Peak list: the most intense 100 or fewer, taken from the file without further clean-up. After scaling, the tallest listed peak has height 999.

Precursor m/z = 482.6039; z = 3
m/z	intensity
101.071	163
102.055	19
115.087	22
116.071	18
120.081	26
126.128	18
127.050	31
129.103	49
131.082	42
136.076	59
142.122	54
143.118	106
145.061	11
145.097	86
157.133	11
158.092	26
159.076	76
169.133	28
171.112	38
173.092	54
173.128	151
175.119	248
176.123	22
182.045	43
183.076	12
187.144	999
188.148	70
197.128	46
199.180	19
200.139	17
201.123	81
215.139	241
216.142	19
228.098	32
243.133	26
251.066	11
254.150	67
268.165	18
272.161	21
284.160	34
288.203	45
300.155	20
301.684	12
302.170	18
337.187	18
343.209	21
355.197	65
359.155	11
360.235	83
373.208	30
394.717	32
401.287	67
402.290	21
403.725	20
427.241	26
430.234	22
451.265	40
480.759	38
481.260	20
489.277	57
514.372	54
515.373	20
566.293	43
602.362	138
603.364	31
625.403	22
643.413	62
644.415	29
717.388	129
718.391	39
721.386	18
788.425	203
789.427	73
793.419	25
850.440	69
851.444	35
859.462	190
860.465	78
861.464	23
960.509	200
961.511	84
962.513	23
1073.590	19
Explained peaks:
- y1 +R, 175.119
- y3 +GK, 360.235
- y4 +E, 489.277
- y5 +L, 602.362
- y5++, 301.684
- y6 +D, 717.388
- y7 +A, 788.425
- y7++, 394.717
- y8 +A, 859.462
- y8++, 430.234
- y9 +T, 960.509
- y9++, 480.759
- y10 +L, 1073.590
- b2 +TL, 215.139
- b4 +AS, 373.208
- y1-NH3, 158.092
- y3-NH3, 343.209
- b2-H2O, 197.128
- b3-H2O, 268.165
- b4-H2O, 355.197
- a2, 187.144
- internal AS-CO, 131.082
- internal TA-CO, 145.097
- internal AS, 159.076
- internal TA, 173.092
- internal SL-CO, 173.128
- internal SL, 201.123
- internal LE, 243.133
- internal LAS-H2O, 254.150
- internal LAS, 272.161
- internal SLT-H2O, 284.160
- internal ADL, 300.155
- internal SLT, 302.170
- internal TAAD, 359.155
- imm E, 102.055
- y1 isotope, 176.123
- a2 isotope, 188.148
- b2 isotope, 216.142
- y9++ isotope, 481.260
- y5 isotope, 603.364
- y6 isotope, 718.391
- y7 isotope, 789.427
- y8 isotope, 860.465
- y8 2nd isotope, 861.464
- y9 isotope, 961.511
- y9 2nd isotope, 962.513
Top candidate: TLASLTAADLEGKR - confident
Formula: C61H108N18O22
Error: +0.9 ppm
Intensity explained: 74%
Measured neutral mass: 1444.790 Da
Stretches of unproven order: T1-L2, A3-S4, G12-K13

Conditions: Sample: Synechococcus elongatus PCC 7942 = FACHB-805. Sample conditions: strain: PCC 7942; material: isolated thylakoid membranes; genotype: wild type; medium: BG11; treatment: growth light (40 µmol photons m-2 s-1); time: 14 days. Digestion: trypsin. For these measurements the instrument was Q Exactive.